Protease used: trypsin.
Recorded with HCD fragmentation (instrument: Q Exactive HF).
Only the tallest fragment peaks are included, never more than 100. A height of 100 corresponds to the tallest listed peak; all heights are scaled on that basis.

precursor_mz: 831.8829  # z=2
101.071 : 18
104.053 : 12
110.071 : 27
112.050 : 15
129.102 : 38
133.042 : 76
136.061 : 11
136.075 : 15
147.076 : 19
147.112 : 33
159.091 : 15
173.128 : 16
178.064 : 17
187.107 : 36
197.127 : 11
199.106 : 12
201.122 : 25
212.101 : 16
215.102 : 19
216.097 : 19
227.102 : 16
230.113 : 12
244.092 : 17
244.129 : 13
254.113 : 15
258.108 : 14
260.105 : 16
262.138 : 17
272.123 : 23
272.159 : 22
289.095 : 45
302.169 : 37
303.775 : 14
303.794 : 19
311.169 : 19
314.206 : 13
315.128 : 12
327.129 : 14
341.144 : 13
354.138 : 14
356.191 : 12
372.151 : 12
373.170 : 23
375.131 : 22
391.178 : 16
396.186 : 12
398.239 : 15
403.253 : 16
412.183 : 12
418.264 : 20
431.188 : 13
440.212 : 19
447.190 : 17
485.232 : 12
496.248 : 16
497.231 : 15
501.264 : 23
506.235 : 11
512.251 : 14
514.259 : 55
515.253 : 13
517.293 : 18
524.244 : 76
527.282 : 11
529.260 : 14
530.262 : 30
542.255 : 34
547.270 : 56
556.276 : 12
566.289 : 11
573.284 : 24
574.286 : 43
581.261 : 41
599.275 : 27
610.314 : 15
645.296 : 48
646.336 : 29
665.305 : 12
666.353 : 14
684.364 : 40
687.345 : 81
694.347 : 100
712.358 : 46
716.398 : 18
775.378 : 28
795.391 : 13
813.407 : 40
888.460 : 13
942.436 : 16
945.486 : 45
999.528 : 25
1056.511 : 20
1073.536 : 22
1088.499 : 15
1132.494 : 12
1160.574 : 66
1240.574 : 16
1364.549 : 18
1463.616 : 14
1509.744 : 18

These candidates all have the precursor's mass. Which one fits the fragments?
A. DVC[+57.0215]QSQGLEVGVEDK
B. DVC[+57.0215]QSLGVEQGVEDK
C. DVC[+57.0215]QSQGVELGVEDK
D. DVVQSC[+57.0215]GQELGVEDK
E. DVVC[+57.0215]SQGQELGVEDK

The answer is DVC[+57.0215]QSQGLEVGVEDK, option A.

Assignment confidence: high
Peak labels:
* 101.071 = Q immonium
* 129.102 = y1-H2O+
* 133.042 = C(cam) immonium
* 147.112 = y1+
* 187.107 = a2+
* 215.102 = b2+
* 244.129 = y2-H2O+
* 262.138 = y2+
* 373.170 = y3-H2O+
* 375.131 = b3+
* 391.178 = y3+
* 529.260 = y5-H2O+
* 547.270 = y5+
* 646.336 = y6+
* 775.378 = y7+
* 888.460 = y8+
* 945.486 = y9+
* 1056.511 = y10-NH3+
* 1073.536 = y10+
* 1160.574 = y11+